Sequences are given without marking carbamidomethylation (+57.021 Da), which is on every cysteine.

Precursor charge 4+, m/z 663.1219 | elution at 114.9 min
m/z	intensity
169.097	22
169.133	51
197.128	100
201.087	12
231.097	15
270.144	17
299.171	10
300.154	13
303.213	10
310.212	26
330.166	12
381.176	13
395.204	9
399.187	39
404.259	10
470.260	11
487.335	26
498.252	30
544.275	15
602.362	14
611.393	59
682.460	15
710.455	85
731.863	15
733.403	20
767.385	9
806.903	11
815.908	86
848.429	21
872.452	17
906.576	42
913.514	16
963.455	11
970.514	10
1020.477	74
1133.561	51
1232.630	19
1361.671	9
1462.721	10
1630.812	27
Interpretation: KVAIAAGVPVIPATEVLGDDMDAIRK (near certain)
Modified residues: none
Error: +0.5 ppm
Bond coverage: 17 of 25
Order taken from the database: K1-G7, A23-I24, R25-K26
Identified fragments: y(2) = 303.21; y(4) = 487.34; y(5) = 602.36; y(6) = 733.40; y(7) = 848.43; y(8) = 963.46; y(9) = 1020.48; y(10) = 1133.56; y(11) = 1232.63; y(12) = 1361.67; y(13) = 1462.72; y(13)++ = 731.86; y(14)++ = 767.39; y(15) = 1630.81; y(15)++ = 815.91; y(15)+++ = 544.28; y(16)++ = 872.45; y(18)++ = 970.51; b(7) = 611.39; b(8) = 710.46; b(9)++ = 404.26; b(10) = 906.58; y(15)-H2O++ = 806.90; a(8) = 682.46; internal PA = 169.10; internal VP-CO = 169.13; internal VP = 197.13; internal TE = 231.10; internal PAT = 270.14; internal AAGV = 299.17; internal DAI = 300.15; internal PVI = 310.21; internal TEV = 330.17; internal PATE = 399.19; internal PATEV = 498.25

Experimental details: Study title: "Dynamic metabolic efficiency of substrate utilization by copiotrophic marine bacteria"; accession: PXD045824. Organisms in this study: Alteromonas macleodii and Ruegeria pomeroyi DSS-3. Recorded for this sample: strain: DSS-3; material: cells; medium: glucose + acetate. The proteins had been digested by trypsin. Instrument = Orbitrap Fusion.